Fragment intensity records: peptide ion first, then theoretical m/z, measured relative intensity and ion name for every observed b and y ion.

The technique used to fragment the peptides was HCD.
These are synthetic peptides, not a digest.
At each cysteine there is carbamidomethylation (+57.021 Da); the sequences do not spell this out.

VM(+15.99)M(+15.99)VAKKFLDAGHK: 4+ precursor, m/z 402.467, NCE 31
(142.589;3) "y2++"
(147.113;100) "y1"
(206.619;40) "y4++"
(247.111;29) "b2"
(264.132;11) "y5++"
(284.172;26) "y2"
(320.674;13) "y6++"
(341.193;46) "y3"
(372.217;5) "y10+++"
(394.146;28) "b3"
(394.208;36) "y7++"
(405.240;4) "y11+++"
(410.725;4) "b7++"
(412.230;84) "y4"
(454.252;18) "y12+++"
(458.256;16) "y8++"
(493.215;12) "b4"
(503.264;59) "y13+++"
(522.303;15) "y9++"
(527.257;89) "y5"
(540.801;9) "b9++"
(557.822;42) "y10++"
(607.356;40) "y11++"
(640.341;39) "y6"
(680.874;7) "y12++"
(787.410;33) "y7"
(915.505;10) "y8"

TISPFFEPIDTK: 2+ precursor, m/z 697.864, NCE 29
(147.113;16) "y1"
(215.139;65) "b2"
(248.160;34) "y2"
(302.171;32) "b3"
(363.187;9) "y3"
(498.755;9) "y8++"
(547.282;100) "y9++"
(573.324;73) "y5"
(590.798;68) "y10++"
(702.367;27) "y6"
(849.435;58) "y7"
(996.504;38) "y8"
(1093.556;72) "y9"
(1180.589;81) "y10"

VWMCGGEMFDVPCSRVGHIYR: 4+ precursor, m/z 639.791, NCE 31
(175.119;8) "y1"
(286.155;16) "b2"
(415.549;19) "y10+++"
(417.195;2) "b3"
(448.572;1) "y11+++"
(494.278;1) "y8++"
(574.293;7) "y9++"
(588.325;1) "y4"
(622.819;100) "y10++"
(645.347;1) "y5"
(672.354;45) "y11++"
(691.269;1) "b6"
(713.989;1) "y18+++"
(729.867;42) "y12++"
(803.401;29) "y13++"
(820.312;8) "b7"
(868.922;14) "y14++"
(933.443;3) "y15++"
(951.352;4) "b8"
(961.954;6) "y16++"
(990.464;20) "y17++"
(1070.480;7) "y18++"
(1213.448;2) "b10"

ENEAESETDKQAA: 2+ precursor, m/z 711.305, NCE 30
(161.092;46) "y2"
(244.093;89) "b2"
(373.135;68) "b3"
(417.246;27) "y4"
(573.215;27) "b5"
(631.263;21) "b11++"
(633.320;32) "y6"
(666.781;22) "b12++"
(762.363;38) "y7"
(849.395;100) "y8"
(978.437;53) "y9"
(1049.475;49) "y10"
(1133.459;25) "b10"
(1178.517;25) "y11"

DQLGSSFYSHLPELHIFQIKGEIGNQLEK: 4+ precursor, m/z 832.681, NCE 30
(147.113;4) "y1"
(244.093;100) "b2"
(276.155;2) "y2"
(357.177;11) "b3"
(414.198;2) "b4"
(558.306;2) "y10++"
(623.019;2) "y16+++"
(688.362;8) "y6"
(698.385;5) "y18+++"
(752.412;8) "y13++"
(781.766;2) "y20+++"
(801.446;6) "y7"
(808.954;8) "y14++"
(810.776;2) "y21+++"
(865.131;5) "y22+++"
(877.483;5) "y15++"
(899.794;2) "b24+++"
(914.153;7) "y23+++"
(930.489;2) "y8"
(934.025;7) "y16++"
(943.164;11) "y24+++"
(972.175;13) "y25+++"
(987.511;27) "y9"
(991.182;67) "y26+++"
(998.547;4) "y17++"
(1028.877;46) "y27+++"
(1047.073;51) "y18++"
(1103.615;10) "y19++"
(1115.605;11) "y10"
(1172.145;8) "y20++"
(1215.661;8) "y21++"
(1228.690;6) "y11"
(1297.192;5) "y22++"
(1356.748;2) "y12"
(1503.817;5) "y13"

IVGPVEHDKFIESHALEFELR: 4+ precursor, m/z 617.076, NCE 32
(175.119;9) "y1"
(213.160;25) "b2"
(270.181;3) "b3"
(288.203;28) "y2"
(417.246;3) "y3"
(507.772;13) "y8++"
(551.288;15) "y9++"
(564.314;13) "y4"
(615.809;4) "y10++"
(624.320;6) "y15+++"
(667.334;7) "y16+++"
(672.351;4) "y11++"
(693.357;19) "y5"
(700.357;3) "y17+++"
(732.708;16) "y18+++"
(745.886;6) "y12++"
(751.715;100) "y19+++"
(784.738;22) "y20+++"
(806.441;35) "y6"
(809.933;9) "y13++"
(830.428;1) "b15++"
(867.446;7) "y14++"
(877.478;40) "y7"
(935.976;15) "y15++"
(1000.497;7) "y16++"
(1014.537;7) "y8"
(1050.031;4) "y17++"
(1101.569;7) "y9"
(1230.611;6) "y10"
(1343.695;3) "y11"
(1490.764;1) "y12"

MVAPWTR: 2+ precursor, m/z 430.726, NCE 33
(175.119;20) "y1"
(231.116;38) "b2"
(276.167;7) "y2"
(280.153;41) "y4++"
(302.153;6) "b3"
(315.672;4) "y5++"
(462.246;18) "y3"
(559.299;71) "y4"
(630.336;100) "y5"
(729.404;29) "y6"

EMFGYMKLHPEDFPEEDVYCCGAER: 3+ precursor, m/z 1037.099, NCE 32
(175.119;19) "y1"
(261.090;41) "b2"
(304.162;4) "y2"
(432.220;13) "y4"
(465.180;5) "b4"
(507.710;3) "y8++"
(569.265;6) "b9++"
(592.251;21) "y5"
(628.244;7) "b5"
(682.312;6) "b11++"
(739.826;15) "b12++"
(742.793;20) "y12++"
(752.281;56) "y6"
(887.379;3) "b7"
(915.345;96) "y7"
(986.888;10) "y16++"
(1000.463;13) "b8"
(1014.413;58) "y8"
(1048.442;9) "b17++"
(1055.417;5) "y17++"
(1129.440;45) "y9"
(1137.522;29) "b9"
(1176.007;4) "y19++"
(1241.527;13) "y20++"
(1258.483;43) "y10"
(1351.570;14) "y22++"
(1387.525;33) "y11"
(1425.104;13) "y23++"
(1478.644;5) "b12"
(1484.578;100) "y12"
(1625.713;11) "b13"
(1631.646;28) "y13"
(1746.673;10) "y14"
(1972.769;22) "y16"

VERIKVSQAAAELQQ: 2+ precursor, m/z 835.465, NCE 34
(147.076;46) "y1"
(229.118;4) "b2"
(275.135;31) "y2"
(385.219;25) "b3"
(388.219;11) "y3"
(470.782;5) "b8++"
(498.303;16) "b4"
(506.301;11) "b9++"
(541.819;23) "b10++"
(577.338;21) "b11++"
(626.398;33) "b5"
(641.859;55) "b12++"
(698.401;18) "b13++"
(725.467;25) "b6"
(762.431;15) "b14++"
(812.499;8) "b7"
(940.557;21) "b8"
(1011.595;28) "b9"
(1082.632;33) "b10"
(1153.669;34) "b11"
(1282.711;100) "b12"
(1395.795;36) "b13"
(1523.854;12) "b14"

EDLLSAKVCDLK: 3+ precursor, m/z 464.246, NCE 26
(147.113;9) "y1"
(245.077;7) "b2"
(260.197;35) "y2"
(358.161;2) "b3"
(381.713;11) "y6++"
(417.231;11) "y7++"
(460.747;100) "y8++"
(517.289;49) "y9++"
(535.254;7) "y4"
(573.831;12) "y10++"
(631.345;7) "y11++"
(634.323;12) "y5"
(762.418;6) "y6"
(833.455;3) "y7"
(920.487;5) "y8"

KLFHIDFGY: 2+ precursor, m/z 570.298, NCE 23
(182.081;67) "y1"
(239.103;67) "y2"
(386.171;50) "y3"
(389.255;17) "b3"
(451.250;50) "b7++"
(479.761;100) "b8++"
(501.198;33) "y4"
(526.314;50) "b4"
(614.282;17) "y5"
(639.398;50) "b5"
(751.341;33) "y6"
(754.425;50) "b6"
(898.409;17) "y7"
(901.493;50) "b7"
(958.515;50) "b8"

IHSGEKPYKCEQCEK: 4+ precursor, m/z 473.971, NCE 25
(147.113;3) "y1"
(251.150;31) "b2"
(414.514;34) "y9+++"
(436.186;3) "y3"
(491.210;3) "y7++"
(519.234;3) "y12+++"
(524.246;17) "b5"
(548.245;100) "y13+++"
(572.742;7) "y8++"
(593.931;69) "y14+++"
(621.268;66) "y9++"
(853.318;3) "y6"

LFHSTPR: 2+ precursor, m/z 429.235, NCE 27
(175.119;2) "y1"
(261.160;4) "b2"
(272.172;3) "y2"
(299.159;100) "y5++"
(372.693;24) "y6++"
(398.219;10) "b3"
(460.251;41) "y4"
(597.310;38) "y5"
(744.379;5) "y6"